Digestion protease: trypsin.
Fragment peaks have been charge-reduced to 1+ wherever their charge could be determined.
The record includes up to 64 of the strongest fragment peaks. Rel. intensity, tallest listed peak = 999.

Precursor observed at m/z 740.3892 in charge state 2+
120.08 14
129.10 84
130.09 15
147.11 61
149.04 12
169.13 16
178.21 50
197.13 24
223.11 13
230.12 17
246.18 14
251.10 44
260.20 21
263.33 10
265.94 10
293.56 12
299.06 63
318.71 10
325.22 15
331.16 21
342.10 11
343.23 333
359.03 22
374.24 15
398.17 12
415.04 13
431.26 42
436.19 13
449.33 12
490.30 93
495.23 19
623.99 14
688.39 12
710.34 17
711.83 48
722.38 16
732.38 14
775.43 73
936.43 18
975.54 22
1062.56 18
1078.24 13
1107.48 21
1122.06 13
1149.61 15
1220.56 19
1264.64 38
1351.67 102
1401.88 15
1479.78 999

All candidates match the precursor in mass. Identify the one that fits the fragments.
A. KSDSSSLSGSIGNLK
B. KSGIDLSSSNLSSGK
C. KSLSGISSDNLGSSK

(A)

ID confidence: 0.99
Fragment annotation: {"y14": 1351.67, "y1-H2O": 129.10, "y8": 775.43, "y1": 147.11, "y4": 431.26, "y13": 1264.64, "y10": 975.54, "b3": 331.16, "y2": 260.20, "b13": 1220.56, "b10": 936.43, "y12": 1149.61, "y1-NH3": 130.09, "y3": 374.24, "y7": 688.39}